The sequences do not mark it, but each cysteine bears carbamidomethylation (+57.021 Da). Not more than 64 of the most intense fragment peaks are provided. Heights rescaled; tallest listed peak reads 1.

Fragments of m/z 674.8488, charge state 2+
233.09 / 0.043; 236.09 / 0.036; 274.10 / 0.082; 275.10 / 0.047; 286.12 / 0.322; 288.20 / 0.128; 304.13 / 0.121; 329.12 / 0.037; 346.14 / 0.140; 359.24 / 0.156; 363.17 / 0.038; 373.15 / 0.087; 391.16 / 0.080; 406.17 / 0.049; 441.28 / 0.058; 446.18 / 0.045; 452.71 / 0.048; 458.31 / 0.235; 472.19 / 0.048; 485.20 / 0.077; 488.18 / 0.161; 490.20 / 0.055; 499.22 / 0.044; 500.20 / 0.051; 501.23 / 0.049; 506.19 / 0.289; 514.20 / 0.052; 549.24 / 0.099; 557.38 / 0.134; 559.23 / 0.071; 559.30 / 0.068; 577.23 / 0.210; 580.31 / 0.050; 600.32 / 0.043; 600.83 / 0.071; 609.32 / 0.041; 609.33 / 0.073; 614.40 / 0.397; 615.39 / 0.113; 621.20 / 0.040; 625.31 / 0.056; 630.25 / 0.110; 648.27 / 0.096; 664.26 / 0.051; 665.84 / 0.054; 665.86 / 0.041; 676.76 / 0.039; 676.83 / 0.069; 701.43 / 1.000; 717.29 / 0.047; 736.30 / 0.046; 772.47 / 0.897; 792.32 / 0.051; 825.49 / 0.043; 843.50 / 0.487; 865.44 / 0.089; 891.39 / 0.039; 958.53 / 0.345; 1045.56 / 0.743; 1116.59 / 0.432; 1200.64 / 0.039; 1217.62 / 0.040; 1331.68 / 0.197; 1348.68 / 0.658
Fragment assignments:
701.43,y7
772.47,y8
1045.56,y11
1348.68,precursor
843.50,y9
1116.59,y12
614.40,y6
958.53,y10
286.12,b3-H2O
506.19,b5
458.31,y4
577.23,b6
488.18,b5-H2O
359.24,y3
557.38,y5
288.20,y2
304.13,b3
630.25,b7-H2O
549.24,a6
648.27,b7
373.15,b4-H2O
274.10,internal ASD
391.16,b4
609.33,y13++
559.23,b6-H2O
441.28,y4-NH3
665.84,precursor-H2O++
792.32,b9
717.29,b8-H2O
600.32,y13-H2O++
825.49,y9-H2O
891.39,b10
1200.64,y13-NH3
363.17,a4
Assignment: MTASDAASGVVALR (near certain)
Mods: none
Elemental formula: C55H97N17O20S
Calculated monoisotopic mass: 1347.6816 Da
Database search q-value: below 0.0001
Source protein: FeS assembly protein SufD (sufD, A0A0H3C7S9)
Neutral mass: 1347.683 Da

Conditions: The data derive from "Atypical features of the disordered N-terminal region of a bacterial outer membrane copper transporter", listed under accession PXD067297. Origin (species): Caulobacter vibrioides NA1000. Recorded for this sample: strain: NA1000; medium: PYE. The sample was digested using trypsin. MS used: timsTOF Pro.